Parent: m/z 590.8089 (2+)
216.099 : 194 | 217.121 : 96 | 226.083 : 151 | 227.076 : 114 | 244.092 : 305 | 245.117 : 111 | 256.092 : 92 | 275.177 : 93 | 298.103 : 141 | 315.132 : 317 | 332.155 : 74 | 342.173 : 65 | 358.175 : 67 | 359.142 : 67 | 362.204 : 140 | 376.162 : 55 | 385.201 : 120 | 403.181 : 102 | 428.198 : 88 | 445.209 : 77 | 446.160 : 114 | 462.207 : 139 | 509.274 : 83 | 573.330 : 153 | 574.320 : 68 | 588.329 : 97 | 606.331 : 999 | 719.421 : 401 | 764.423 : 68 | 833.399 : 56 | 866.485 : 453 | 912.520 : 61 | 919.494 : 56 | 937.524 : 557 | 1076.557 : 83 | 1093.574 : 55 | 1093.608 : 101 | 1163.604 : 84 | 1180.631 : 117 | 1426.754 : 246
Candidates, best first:
1. NEAFLPFSAGK 99%
Calculated monoisotopic mass: 1179.5924 Da | Explained intensity: 64% | Bonds covered: 7 of 10 | Order not shown by the fragments: N1-E2, A9-K11
Fragment annotation:
- a_2, 216.099
- b_2-H2O, 226.083
- b_2, 244.092
- y_3, 275.177
- b_3-NH3, 298.103
- b_3, 315.132
- y_4, 362.204
- b_4, 462.207
- y_5, 509.274
- y_6-H2O, 588.329
- y_6, 606.331
- y_7, 719.421
- y_8, 866.485
- y_9-H2O, 919.494
- y_9, 937.524

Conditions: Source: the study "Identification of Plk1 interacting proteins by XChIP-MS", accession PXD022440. Species of origin: Xenopus laevis. The sample: material: chromatin immunoprecipitate from sperm nuclei replicated in egg extract; extract: formaldehyde cross-linked chromatin immunoprecipitation, in-gel tryptic digest. The protease here was trypsin. Which instrument? TripleTOF 4600.